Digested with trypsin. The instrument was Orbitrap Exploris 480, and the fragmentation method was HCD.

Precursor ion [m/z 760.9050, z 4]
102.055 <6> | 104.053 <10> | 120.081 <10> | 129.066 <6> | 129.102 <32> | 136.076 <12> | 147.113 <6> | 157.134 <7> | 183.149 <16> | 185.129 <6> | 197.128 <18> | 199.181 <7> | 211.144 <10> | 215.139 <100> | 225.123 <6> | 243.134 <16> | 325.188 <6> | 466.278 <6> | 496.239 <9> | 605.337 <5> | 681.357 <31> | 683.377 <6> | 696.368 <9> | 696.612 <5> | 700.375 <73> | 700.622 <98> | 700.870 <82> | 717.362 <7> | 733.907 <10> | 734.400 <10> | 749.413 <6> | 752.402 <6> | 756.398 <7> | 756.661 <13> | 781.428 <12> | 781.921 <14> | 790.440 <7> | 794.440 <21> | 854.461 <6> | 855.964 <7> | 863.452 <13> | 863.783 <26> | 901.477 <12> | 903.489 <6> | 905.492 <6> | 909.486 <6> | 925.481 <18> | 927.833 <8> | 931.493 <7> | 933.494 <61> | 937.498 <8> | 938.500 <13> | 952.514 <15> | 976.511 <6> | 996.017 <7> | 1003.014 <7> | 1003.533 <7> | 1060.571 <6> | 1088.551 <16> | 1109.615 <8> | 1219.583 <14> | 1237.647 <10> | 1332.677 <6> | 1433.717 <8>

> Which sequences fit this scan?
EIPLNQEKVEWLKTIMYMLGKYGEK (prob. 0.99)

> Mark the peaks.
102.055 → a1
104.053 → M immonium
129.102 → y1-H2O
136.076 → Y immonium
147.113 → y1
183.149 → internal IP-CO
211.144 → internal IP
215.139 → a2
225.123 → b2-H2O
243.134 → b2
325.188 → internal PLN
496.239 → y4
681.357 → y6
700.375 → y23++++
700.622 → y23++++ 13C
700.870 → y23++++ 13C2
717.362 → y12++
756.398 → prec-H2O++++
794.440 → y7
863.452 → y21+++
863.783 → y21+++ 13C
903.489 → b22+++
925.481 → y8
933.494 → y23+++
952.514 → b8
1088.551 → y9
1219.583 → y10
1237.647 → y20++
1332.677 → y11
1433.717 → y12